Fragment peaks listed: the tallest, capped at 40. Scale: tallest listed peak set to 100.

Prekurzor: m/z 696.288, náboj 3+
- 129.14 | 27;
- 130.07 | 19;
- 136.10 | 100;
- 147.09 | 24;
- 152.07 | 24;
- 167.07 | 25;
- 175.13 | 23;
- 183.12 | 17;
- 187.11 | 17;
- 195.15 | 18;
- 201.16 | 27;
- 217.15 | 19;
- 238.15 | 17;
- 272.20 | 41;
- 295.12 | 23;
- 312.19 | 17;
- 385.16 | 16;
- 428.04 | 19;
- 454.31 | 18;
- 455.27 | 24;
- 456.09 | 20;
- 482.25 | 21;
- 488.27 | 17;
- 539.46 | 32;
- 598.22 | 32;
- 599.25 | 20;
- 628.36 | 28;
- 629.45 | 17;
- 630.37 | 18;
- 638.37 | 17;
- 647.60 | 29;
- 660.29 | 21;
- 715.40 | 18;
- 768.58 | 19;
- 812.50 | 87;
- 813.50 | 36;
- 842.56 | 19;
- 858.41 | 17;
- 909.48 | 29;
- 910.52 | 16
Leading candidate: none found

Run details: Species of origin: Mus musculus. Data acquired on Orbitrap Fusion Lumos. Fragment tolerance: 0.5 m/z.